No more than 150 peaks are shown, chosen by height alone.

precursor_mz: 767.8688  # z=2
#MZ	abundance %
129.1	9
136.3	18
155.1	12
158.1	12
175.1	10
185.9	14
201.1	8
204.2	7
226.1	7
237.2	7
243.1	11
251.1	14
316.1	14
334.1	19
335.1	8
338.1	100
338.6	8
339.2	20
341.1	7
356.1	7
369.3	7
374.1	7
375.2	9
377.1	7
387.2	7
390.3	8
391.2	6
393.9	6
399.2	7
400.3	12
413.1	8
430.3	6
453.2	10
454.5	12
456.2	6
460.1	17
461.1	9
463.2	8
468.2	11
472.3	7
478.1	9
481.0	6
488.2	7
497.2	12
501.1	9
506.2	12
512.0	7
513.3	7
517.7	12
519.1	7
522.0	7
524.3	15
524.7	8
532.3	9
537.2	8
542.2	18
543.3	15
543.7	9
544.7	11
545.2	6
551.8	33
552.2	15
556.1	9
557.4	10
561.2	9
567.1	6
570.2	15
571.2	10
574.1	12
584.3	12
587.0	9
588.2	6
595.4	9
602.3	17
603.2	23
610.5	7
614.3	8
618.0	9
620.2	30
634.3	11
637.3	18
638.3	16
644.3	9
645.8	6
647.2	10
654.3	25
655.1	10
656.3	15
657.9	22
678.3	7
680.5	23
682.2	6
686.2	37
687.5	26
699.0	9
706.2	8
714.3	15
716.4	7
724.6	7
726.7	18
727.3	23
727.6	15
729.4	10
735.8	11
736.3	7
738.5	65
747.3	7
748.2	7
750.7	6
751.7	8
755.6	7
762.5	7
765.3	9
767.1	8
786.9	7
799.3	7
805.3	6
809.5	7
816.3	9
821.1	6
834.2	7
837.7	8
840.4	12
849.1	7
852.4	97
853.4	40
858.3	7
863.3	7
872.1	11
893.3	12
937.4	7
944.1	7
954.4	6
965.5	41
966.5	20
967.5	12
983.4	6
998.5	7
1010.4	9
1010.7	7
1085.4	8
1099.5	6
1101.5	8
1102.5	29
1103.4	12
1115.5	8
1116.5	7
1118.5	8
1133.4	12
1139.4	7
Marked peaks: 175.1 y1; 316.1 b3-H2O; 334.1 b3; 338.1 y2; 453.2 y3; 506.2 y4-H2O or b9 2+; 524.3 y4; 542.2 a5; 551.8 y9 2+; 552.2 b5-H2O; 570.2 b5; 637.3 y5; 747.3 y6-H2O; 765.3 y6; 852.4 y7; 853.4 y7 isotope; 965.5 y8; 966.5 y8 isotope; 983.4 a9; 1102.5 y9; 1103.4 y9 isotope
Peptide: EGM(ox)VHISQIADYR - 99%
PTMs: oxidation on M3
Calculated mass: 1533.7246 Da
Precursor error: -1.0 ppm
Explained intensity: 28%
Cleavages seen: 10 of 12
Protein: Polyribonucleotide nucleotidyltransferase (pnp, Q115K2)
Protein positions: 656-668
Protein's organism: Trichodesmium erythraeum
Precursor neutral mass: 1533.723 Da

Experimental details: The sample originates from Trichodesmium erythraeum IMS101. Conditions of this sample: strain: IMS101. Digested with trypsin. The mass spectrometer used for acquisition was Orbitrap Fusion. MS2 resolution: low (0.5 m/z tolerance).